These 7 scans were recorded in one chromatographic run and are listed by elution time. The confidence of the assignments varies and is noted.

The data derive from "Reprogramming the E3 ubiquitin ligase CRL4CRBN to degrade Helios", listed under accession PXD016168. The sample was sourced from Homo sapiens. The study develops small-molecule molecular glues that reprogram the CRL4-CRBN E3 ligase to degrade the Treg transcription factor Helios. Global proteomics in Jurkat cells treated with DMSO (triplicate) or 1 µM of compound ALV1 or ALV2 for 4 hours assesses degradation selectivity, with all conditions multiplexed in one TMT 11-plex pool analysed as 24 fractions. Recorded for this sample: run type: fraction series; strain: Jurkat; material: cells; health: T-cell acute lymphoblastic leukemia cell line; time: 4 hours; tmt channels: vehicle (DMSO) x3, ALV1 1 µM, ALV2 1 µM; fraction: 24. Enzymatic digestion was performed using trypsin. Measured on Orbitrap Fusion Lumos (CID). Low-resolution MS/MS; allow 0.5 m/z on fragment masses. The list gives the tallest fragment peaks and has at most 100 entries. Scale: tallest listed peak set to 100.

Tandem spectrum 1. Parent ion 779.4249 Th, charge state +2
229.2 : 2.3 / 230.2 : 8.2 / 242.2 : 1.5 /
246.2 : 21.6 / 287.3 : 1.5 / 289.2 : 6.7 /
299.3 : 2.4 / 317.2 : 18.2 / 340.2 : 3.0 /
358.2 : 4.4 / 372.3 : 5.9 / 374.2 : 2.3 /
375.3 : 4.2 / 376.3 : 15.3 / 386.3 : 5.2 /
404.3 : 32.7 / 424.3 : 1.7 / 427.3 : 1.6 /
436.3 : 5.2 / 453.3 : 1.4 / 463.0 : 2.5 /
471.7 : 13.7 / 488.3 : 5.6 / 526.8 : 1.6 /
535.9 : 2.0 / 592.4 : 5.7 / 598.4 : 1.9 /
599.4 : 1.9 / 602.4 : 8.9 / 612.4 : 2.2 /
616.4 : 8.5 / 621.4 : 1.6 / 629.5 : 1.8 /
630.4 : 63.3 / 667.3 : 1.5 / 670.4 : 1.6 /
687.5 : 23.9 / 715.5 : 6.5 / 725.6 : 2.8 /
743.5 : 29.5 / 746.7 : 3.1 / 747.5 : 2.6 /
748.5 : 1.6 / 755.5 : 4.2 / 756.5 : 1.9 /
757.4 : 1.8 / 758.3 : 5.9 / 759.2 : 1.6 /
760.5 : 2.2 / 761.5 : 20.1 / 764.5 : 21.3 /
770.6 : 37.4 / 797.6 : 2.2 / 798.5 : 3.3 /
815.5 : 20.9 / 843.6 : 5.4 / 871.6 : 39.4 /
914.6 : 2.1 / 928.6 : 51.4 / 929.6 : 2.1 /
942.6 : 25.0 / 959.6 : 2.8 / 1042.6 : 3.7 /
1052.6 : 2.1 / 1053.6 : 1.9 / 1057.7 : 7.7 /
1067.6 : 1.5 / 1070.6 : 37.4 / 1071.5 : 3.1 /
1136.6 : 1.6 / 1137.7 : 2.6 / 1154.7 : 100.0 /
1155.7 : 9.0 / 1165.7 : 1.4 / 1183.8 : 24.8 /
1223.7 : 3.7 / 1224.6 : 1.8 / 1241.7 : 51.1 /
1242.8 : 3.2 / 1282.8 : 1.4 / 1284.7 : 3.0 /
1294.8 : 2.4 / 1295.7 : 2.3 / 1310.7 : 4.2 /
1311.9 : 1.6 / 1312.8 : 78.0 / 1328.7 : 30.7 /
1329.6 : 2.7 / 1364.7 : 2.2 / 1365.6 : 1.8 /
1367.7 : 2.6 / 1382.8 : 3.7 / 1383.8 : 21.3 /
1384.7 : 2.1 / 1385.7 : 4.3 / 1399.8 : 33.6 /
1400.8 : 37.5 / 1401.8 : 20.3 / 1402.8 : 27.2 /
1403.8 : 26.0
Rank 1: [TMT6plex]-SSPELQAQIEAR (confidence 99%)
Mods: a TMT 6/10/11-plex tag on the N-terminus | Precursor mass error: -0.6 ppm
Marked peaks: y2 +AR at 246.2, y3 +E at 375.3, y4 +I at 488.3, y5 +Q at 616.4, y6 +A at 687.5, y7 +Q at 815.5, y8 +L at 928.6, y9 +E at 1057.7, y10 +P at 1154.7, y11 +S at 1241.7, b1 +[TMT6plex]-S at 317.2, b2 +S at 404.3, b4 +PE at 630.4, b5 +L at 743.5, b6 +Q at 871.6, b7 +A at 942.6, b8 +Q at 1070.6, b9 +I at 1183.8, b10 +E at 1312.8, b11 +A at 1383.8, y2-NH3 at 229.2, y3-NH3 at 358.2, y7-H2O at 797.6, y7-NH3 at 798.5, y10-NH3 at 1137.7, y11-H2O at 1223.7, b2-H2O at 386.3, b4-H2O at 612.4, b5-H2O at 725.6, b8-H2O at 1052.6, b9-H2O at 1165.7, b10-H2O at 1294.8, a1 at 289.2, a2 at 376.3, a4 at 602.4, a5 at 715.5, a6 at 843.6, a7 at 914.6, a8 at 1042.6, a10 at 1284.7, p-H2O++ at 770.6, y8 iso1 at 929.6, b8 iso1 at 1071.5, y10 iso1 at 1155.7, y11 iso1 at 1242.8, b11 iso1 at 1384.7

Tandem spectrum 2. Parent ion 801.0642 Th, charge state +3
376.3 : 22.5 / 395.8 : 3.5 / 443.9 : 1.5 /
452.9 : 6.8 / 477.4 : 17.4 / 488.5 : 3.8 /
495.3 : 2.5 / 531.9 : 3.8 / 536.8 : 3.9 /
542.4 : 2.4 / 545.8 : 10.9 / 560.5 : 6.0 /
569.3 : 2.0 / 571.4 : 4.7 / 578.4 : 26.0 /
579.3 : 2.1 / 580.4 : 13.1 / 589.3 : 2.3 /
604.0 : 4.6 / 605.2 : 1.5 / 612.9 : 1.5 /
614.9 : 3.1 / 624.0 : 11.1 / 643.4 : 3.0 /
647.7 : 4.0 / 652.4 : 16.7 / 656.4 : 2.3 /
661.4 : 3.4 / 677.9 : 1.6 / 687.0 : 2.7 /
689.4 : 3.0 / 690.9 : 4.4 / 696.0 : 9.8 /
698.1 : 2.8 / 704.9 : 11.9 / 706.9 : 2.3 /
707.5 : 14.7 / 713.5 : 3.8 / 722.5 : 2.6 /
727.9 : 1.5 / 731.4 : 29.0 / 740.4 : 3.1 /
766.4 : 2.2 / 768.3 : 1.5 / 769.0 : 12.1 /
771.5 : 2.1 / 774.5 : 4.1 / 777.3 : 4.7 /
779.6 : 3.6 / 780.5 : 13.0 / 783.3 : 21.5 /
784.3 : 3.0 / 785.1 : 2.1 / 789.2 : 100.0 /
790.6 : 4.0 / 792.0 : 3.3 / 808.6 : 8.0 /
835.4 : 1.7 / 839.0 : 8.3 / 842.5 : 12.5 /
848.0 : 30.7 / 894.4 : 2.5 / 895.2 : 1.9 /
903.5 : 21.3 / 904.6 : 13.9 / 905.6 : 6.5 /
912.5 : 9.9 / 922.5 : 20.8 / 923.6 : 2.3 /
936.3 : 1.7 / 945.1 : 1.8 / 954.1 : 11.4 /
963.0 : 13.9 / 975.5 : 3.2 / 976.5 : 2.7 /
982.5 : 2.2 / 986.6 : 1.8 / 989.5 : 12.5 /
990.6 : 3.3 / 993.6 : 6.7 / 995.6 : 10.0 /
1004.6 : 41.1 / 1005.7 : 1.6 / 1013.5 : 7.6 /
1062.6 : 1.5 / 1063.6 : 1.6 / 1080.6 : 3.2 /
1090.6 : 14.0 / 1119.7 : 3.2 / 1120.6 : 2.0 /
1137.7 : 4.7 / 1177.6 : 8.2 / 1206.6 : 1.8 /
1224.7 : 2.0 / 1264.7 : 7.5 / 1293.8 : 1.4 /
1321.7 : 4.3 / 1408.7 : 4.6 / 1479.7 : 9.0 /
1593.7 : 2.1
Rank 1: [TMT6plex]-SEN[Ammonia-loss]GLEFTSSGSANTETTK[TMT6plex] (confidence 65%)
Marked peaks: y1 +K[TMT6plex] at 376.3, y2 +T at 477.4, y3 +T at 578.4, y4 +E at 707.5, y5 +T at 808.6, y6 +N at 922.5, y7 +A at 993.6, y8 +S at 1080.6, y9 +G at 1137.7, y9++ at 569.3, y10 +S at 1224.7, y11++ +S at 656.4, y12++ +T at 706.9, y13++ +F at 780.5, b5 at 713.5, b6 +E at 842.5, b7 +F at 989.5, b8 +T at 1090.6, b8++ at 545.8, b9 +S at 1177.6, b9++ at 589.3, b10 +S at 1264.7, b11 +G at 1321.7, b11++ at 661.4, b12 +S at 1408.7, b12++ at 704.9, b13 +A at 1479.7, b13++ at 740.4, b14 +N at 1593.7, b15++ +T at 848.0, b16++ +E at 912.5, b17++ +T at 963.0, b18++ +T at 1013.5, y4-H2O at 689.4, y7-H2O at 975.5, y9-H2O at 1119.7, b9-H2O++ at 580.4, b10-H2O++ at 624.0, b11-H2O++ at 652.4, b12-H2O++ at 696.0, b13-H2O++ at 731.4, b15-H2O++ at 839.0, b16-H2O++ at 903.5, b17-H2O++ at 954.1, b18-H2O++ at 1004.6, y3 iso1 at 579.3, y6 iso1 at 923.6, b7 iso1 at 990.6, y9-H2O iso1 at 1120.6

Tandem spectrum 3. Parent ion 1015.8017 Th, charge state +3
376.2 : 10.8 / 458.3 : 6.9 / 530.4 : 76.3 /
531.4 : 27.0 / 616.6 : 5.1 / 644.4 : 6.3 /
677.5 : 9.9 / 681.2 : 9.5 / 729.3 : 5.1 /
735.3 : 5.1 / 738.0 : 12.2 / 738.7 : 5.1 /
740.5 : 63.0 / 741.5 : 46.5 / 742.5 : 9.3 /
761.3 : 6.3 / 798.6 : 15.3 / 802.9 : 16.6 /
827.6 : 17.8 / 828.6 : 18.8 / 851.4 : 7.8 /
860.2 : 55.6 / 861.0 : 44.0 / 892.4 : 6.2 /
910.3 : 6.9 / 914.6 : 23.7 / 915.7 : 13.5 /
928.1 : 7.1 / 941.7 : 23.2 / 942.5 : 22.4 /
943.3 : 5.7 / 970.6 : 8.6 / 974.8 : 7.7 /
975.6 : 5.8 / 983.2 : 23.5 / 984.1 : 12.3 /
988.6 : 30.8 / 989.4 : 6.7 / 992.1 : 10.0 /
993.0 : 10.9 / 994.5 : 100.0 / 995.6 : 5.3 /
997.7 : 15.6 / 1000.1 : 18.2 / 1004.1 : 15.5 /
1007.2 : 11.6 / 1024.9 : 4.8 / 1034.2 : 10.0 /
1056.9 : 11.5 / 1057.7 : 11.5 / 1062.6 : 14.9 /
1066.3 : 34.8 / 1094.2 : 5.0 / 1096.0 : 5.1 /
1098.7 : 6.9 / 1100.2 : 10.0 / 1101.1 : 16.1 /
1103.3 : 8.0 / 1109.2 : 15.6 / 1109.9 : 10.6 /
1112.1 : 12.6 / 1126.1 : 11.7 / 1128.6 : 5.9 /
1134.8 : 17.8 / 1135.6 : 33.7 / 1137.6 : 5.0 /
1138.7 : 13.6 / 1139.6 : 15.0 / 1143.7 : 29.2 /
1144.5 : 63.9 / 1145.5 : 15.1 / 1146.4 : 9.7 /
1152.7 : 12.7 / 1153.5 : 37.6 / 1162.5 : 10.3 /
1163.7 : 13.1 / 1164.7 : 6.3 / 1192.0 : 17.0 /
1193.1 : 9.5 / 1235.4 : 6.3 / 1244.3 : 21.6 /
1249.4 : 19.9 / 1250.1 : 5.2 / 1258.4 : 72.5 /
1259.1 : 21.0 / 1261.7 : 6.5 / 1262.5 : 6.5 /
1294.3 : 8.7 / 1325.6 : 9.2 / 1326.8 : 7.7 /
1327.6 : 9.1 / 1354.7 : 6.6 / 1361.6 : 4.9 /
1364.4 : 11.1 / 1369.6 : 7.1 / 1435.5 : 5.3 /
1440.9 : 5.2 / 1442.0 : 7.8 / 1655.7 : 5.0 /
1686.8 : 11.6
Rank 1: [TMT6plex]-LDSSEMDHSEN[Deamidated]EDYTM[Oxidation]SSPLPGK[TMT6plex] as its M+1 isotope (confidence 85%)
Mods: a TMT 6/10/11-plex tag on the N-terminus, deamidation on N11, oxidation on M16 and a TMT 6/10/11-plex tag on K23
Marked peaks: y1 +K[TMT6plex] at 376.2, y3 +PG at 530.4, y5 +PL at 740.5, y6 +S at 827.6, y7 +S at 914.6, y9 +TM[Oxidation] at 1162.5, y10 +Y at 1325.6, y11 +D at 1440.9, y21++ at 1294.3, b2 +[TMT6plex]-LD at 458.3, b5 +SSE at 761.3, b6 +M at 892.4, b8 +DH at 1144.5, b12++ at 802.9, b13++ +D at 860.2, b16++ +YTM[Oxidation] at 1066.3, b20++ at 1258.4, b13-H2O++ at 851.4, b16-H2O++ at 1056.9, y3 iso1 at 531.4, y7 iso1 at 915.7, b8 iso1 at 1145.5, y10 iso1 at 1326.8

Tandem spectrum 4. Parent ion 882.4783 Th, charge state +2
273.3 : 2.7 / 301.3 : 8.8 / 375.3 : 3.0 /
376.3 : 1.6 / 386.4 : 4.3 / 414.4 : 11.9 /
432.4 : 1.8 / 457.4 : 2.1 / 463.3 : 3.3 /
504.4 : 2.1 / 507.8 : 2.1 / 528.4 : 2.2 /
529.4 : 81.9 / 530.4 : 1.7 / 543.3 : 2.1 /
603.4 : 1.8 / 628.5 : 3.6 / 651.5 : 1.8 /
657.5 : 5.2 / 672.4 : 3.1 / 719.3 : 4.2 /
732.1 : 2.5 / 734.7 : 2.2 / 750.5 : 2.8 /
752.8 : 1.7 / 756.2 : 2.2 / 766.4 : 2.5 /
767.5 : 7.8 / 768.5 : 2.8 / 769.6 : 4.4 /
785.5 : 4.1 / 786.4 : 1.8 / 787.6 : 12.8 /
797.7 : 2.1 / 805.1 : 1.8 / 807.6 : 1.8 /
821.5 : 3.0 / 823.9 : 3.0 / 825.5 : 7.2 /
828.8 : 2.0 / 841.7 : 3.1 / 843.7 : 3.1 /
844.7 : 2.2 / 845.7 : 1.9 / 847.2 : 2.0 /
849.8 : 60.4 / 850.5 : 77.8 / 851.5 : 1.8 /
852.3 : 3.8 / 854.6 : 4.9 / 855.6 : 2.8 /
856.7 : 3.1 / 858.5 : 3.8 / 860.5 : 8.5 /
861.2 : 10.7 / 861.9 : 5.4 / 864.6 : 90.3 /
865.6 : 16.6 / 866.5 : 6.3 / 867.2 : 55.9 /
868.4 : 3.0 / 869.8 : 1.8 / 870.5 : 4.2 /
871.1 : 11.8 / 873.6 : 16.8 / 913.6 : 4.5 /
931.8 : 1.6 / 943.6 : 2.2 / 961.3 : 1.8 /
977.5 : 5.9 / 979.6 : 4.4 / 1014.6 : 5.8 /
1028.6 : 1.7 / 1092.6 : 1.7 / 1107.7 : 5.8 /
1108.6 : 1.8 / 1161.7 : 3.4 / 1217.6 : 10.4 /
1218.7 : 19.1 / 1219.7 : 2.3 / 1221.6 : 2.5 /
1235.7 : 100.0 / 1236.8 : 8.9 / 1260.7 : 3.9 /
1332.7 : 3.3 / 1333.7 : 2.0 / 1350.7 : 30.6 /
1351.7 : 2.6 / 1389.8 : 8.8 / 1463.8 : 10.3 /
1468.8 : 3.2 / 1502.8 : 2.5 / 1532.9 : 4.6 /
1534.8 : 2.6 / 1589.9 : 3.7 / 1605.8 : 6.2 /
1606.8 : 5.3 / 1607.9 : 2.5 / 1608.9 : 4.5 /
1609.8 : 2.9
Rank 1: [TMT6plex]-AIN[Deamidated]QQTGAFVEISR (confidence 95%)
Mods: a TMT 6/10/11-plex tag on the N-terminus and deamidation on N3 | Precursor mass error: +0.2 ppm
Marked peaks: y3 +ISR at 375.3, y4 +E at 504.4, y5 +V at 603.4, y6 +F at 750.5, y7 +A at 821.5, y9 +TG at 979.6, y10 +Q at 1107.7, y11 +Q at 1235.7, y12 +N[Deamidated] at 1350.7, y13 +I at 1463.8, b1 +[TMT6plex]-A at 301.3, b2 +I at 414.4, b3 +N[Deamidated] at 529.4, b4 +Q at 657.5, b5 +Q at 785.5, b7 +TG at 943.6, b8 +A at 1014.6, b9 +F at 1161.7, b10 +V at 1260.7, b11 +E at 1389.8, b12 +I at 1502.8, b13 +S at 1589.9, y8-H2O at 860.5, y11-H2O at 1217.6, y11-NH3 at 1218.7, y12-H2O at 1332.7, b5-H2O at 767.5, a1 at 273.3, a2 at 386.4, a6 at 858.5, p-H2O++ at 873.6, b3 iso1 at 530.4, b5 iso1 at 786.4, y10 iso1 at 1108.6, y11-NH3 iso1 at 1219.7, y11 iso1 at 1236.8, y12 iso1 at 1351.7

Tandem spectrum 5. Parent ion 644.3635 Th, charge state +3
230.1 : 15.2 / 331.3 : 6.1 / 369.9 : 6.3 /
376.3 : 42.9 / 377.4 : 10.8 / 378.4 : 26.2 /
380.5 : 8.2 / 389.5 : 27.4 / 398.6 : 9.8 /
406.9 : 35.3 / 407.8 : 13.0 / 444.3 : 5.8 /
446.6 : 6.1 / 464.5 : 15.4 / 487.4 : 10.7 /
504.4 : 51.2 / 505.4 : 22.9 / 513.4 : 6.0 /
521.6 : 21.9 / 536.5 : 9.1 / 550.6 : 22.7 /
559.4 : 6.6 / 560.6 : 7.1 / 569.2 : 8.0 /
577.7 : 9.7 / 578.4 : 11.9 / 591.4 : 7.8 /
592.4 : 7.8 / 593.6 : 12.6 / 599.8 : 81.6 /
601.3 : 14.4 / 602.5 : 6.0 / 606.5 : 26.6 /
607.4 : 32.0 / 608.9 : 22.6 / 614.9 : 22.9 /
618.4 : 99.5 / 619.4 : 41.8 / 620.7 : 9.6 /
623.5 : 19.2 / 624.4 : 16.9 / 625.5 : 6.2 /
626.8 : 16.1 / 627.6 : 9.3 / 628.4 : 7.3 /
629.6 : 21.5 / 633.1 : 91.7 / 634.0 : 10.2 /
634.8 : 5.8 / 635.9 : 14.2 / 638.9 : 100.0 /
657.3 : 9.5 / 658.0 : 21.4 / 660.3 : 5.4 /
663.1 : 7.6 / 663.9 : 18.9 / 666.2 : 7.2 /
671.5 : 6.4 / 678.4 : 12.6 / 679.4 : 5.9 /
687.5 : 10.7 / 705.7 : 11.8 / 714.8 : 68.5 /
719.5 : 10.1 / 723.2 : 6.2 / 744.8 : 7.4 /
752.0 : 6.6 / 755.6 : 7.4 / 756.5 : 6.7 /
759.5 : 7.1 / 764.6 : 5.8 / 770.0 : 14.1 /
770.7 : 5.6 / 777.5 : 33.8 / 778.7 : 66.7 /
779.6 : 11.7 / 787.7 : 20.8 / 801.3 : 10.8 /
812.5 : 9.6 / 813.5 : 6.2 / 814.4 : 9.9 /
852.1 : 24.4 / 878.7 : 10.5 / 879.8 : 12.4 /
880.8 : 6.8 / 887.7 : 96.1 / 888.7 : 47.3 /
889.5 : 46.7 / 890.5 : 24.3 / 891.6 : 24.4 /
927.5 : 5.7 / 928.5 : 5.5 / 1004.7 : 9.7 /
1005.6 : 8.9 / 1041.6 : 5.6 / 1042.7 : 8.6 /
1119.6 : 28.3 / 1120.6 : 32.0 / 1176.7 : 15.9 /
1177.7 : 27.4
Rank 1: [TMT6plex]-TLFSVINN[Deamidated]GHNQK[TMT6plex] (confidence 98%)
Mods: a TMT 6/10/11-plex tag on the N-terminus, deamidation on N8 and a TMT 6/10/11-plex tag on K13 | Precursor mass error: +0.4 ppm
Marked peaks: y1 +K[TMT6plex] at 376.3, y2 +Q at 504.4, y3 +N at 618.4, y4++ +H at 378.4, y5 +G at 812.5, y5++ at 406.9, y6 +N[Deamidated] at 927.5, y6++ at 464.5, y7 +N at 1041.6, y7++ at 521.6, b1 +[TMT6plex]-T at 331.3, b2 +L at 444.3, b3 +F at 591.4, b4 +S at 678.4, b5 +V at 777.5, b7 +IN at 1004.7, b8 +N[Deamidated] at 1119.6, b8++ at 560.6, b9 +G at 1176.7, b11++ +HN at 714.8, b12++ +Q at 778.7, y2-NH3 at 487.4, b4-H2O at 660.3, b5-H2O at 759.5, y1 iso1 at 377.4, y2 iso1 at 505.4, y3 iso1 at 619.4, b4 iso1 at 679.4, y5 iso1 at 813.5

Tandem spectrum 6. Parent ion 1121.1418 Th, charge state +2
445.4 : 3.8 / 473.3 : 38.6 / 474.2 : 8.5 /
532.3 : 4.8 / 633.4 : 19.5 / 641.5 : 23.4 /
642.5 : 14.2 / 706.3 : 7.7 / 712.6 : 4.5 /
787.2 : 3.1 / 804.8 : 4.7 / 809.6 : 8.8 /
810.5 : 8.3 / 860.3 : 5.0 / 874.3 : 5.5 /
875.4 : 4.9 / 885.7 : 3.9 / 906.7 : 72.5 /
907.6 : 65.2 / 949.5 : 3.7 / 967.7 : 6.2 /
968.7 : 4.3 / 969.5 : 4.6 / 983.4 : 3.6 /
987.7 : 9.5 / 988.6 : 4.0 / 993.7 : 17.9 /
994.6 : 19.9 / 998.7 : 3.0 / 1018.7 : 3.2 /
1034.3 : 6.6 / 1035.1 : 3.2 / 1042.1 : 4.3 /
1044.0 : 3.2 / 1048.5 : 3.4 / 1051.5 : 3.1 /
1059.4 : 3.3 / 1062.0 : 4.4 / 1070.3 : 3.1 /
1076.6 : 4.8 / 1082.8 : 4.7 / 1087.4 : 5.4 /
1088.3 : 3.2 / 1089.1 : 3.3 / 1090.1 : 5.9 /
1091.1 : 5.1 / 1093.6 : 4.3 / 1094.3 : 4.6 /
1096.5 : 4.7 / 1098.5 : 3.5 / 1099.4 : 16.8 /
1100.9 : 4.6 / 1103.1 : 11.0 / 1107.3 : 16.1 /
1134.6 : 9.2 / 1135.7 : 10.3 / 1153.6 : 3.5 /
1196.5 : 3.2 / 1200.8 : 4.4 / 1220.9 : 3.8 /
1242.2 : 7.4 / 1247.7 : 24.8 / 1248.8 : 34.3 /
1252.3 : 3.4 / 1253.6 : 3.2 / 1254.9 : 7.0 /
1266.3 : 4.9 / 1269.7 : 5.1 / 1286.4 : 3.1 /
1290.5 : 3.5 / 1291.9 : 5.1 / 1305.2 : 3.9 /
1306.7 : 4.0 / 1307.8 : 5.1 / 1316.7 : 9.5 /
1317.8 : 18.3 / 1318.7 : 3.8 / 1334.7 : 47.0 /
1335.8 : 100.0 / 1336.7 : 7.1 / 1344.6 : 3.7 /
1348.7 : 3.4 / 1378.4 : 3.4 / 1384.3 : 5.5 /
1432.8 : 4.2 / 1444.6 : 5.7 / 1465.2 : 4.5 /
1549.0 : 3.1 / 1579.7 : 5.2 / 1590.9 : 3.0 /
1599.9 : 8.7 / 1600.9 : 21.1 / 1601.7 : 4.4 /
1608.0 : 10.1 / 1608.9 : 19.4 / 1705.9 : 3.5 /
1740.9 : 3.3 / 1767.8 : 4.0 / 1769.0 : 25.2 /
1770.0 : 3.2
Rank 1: [TMT6plex]-QSSTPGSLFLSPPAPAPK[TMT6plex] as its M+1 isotope (confidence 99%)
Mods: a TMT 6/10/11-plex tag on the N-terminus and a TMT 6/10/11-plex tag on K18
Marked peaks: y2 +PK[TMT6plex] at 473.3, y4 +PA at 641.5, y6 +PA at 809.6, y7 +P at 906.7, y8 +S at 993.7, y10 +FL at 1253.6, y14 at 1608.0, b2 +[TMT6plex]-QS at 445.4, b3 +S at 532.3, b4 +T at 633.4, b8 at 987.7, b9 +F at 1134.6, b10 +L at 1247.7, b11 +S at 1334.7, b14 +PPA at 1599.9, b16 +PA at 1767.8, y14-NH3 at 1590.9, b8-H2O at 969.5, b11-H2O at 1316.7, b11-NH3 at 1317.8, y2 iso1 at 474.2, b8 iso1 at 988.6, b11-NH3 iso1 at 1318.7

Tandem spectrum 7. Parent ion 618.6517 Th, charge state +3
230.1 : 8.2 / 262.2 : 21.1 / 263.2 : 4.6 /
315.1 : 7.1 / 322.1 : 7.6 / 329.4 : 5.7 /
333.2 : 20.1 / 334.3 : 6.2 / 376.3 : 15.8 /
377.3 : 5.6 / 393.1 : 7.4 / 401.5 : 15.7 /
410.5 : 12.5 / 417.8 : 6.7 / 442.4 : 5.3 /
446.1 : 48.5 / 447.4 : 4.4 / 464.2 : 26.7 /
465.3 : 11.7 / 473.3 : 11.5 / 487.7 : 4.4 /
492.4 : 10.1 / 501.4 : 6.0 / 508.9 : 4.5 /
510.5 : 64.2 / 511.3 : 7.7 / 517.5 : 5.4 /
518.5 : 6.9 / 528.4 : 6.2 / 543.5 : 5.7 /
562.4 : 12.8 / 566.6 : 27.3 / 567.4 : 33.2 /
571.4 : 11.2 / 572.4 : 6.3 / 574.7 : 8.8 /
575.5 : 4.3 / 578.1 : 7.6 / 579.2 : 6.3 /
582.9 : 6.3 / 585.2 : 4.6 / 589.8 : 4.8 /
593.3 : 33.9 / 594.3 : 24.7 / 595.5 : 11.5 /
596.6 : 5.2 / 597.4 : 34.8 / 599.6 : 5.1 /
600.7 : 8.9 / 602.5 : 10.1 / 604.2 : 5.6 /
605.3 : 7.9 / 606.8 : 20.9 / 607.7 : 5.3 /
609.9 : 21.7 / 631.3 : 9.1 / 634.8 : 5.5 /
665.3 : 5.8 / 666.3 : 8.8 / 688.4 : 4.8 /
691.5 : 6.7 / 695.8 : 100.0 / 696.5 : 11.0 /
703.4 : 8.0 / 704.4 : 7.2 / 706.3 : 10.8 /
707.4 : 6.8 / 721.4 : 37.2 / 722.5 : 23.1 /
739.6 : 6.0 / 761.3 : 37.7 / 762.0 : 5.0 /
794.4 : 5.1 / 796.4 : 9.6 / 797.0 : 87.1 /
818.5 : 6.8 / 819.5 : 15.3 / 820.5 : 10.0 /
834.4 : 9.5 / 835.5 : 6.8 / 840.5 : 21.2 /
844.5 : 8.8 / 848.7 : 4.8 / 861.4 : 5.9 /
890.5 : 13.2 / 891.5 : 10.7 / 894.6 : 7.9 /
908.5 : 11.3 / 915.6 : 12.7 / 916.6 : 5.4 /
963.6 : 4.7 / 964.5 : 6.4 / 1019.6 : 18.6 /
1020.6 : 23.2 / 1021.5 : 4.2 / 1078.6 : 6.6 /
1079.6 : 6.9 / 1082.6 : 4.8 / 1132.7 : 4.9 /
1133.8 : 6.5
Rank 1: [TMT6plex]-M[Oxidation]DLTLAELQEMASR as its M+1 isotope (confidence 99%)
Mods: a TMT 6/10/11-plex tag on the N-terminus and oxidation on M1
Marked peaks: y2 +SR at 262.2, y3 +A at 333.2, y4 +M at 464.2, y5 +E at 593.3, y6 +Q at 721.4, y7 +L at 834.4, y7++ at 417.8, y8 +E at 963.6, y10++ +LA at 574.7, b2 +[TMT6plex]-M[Oxidation]D at 492.4, b3 +L at 605.3, b4 +T at 706.3, b5 +L at 819.5, b6 +A at 890.5, b7 +E at 1019.6, b7++ at 510.5, b8 +L at 1132.7, b10++ +QE at 695.8, b11++ +M at 761.3, b12++ +A at 796.4, y6-H2O at 703.4, y8-H2O++ at 473.3, b4-H2O at 688.4, b5 iso1 at 820.5